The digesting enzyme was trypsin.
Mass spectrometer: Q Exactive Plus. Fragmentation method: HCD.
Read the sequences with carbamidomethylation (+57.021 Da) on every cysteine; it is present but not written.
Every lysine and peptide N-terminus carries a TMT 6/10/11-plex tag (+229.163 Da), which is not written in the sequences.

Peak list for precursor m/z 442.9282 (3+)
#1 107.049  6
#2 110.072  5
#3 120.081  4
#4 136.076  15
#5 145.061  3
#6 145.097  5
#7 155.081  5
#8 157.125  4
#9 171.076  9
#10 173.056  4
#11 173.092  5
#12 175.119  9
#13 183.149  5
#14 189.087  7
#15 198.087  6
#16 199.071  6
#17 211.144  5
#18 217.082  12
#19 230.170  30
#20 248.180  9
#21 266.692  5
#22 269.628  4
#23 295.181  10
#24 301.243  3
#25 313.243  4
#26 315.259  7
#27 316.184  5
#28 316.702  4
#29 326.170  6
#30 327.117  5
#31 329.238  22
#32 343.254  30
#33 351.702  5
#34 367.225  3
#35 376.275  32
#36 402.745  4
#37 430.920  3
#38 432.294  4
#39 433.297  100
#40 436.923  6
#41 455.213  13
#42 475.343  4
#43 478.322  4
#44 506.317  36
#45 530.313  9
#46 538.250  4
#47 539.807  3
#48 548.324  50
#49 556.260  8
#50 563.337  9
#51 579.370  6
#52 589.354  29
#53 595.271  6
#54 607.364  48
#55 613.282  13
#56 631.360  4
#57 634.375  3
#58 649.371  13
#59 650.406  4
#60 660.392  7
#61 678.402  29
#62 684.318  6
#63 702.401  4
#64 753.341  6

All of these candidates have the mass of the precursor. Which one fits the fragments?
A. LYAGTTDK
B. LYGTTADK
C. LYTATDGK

Select C (LYTATDGK). Number of matched b and y ions: 4 for A, 4 for B and 8 for C.

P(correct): 0.99
Labelled peaks:
433.297 y2
548.324 y3
607.364 b3
506.317 b2
376.275 y1
230.170 cleaved tag
343.254 b1
678.402 b4
589.354 b3-H2O
136.076 immonium Y
649.371 y4
217.082 TD internal
530.313 y3-H2O
189.087 TD-CO internal
315.259 a1
660.392 b4-H2O
199.071 TD-H2O internal
436.923 parent-H2O³⁺
579.370 a3
316.184 y4-H2O²⁺
351.702 y5-H2O²⁺
155.081 TA-H2O internal
145.097 TA-CO internal
173.092 TA internal
650.406 a4
631.360 y4-H2O
478.322 a2
702.401 y5-H2O
173.056 DG internal
145.061 DG-CO internal